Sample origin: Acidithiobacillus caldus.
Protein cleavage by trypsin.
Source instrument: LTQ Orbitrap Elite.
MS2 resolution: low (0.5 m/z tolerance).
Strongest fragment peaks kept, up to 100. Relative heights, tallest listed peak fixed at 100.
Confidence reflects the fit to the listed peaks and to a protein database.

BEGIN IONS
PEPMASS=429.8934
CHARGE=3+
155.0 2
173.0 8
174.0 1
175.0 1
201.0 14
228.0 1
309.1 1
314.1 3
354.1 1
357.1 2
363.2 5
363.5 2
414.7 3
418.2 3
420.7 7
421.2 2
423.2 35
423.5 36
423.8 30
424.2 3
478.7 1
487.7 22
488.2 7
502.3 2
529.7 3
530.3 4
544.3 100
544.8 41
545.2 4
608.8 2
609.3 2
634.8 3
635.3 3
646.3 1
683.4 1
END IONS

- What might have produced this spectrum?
  1. AEIEVETNRAR - 99%

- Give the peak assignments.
  173.0: a2, 201.0: b2, 314.1: b3, 423.5: y7^2, 487.7: y8^2, 544.3: y9^2, 608.8: y10^2

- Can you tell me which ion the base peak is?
  At m/z 544.3: y9^2, corresponding to the last 9 residues (IEVETNRAR), charge 2+.

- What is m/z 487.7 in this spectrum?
  What appears at m/z 487.7 is y8^2, namely the last 8 residues (EVETNRAR), charge 2+.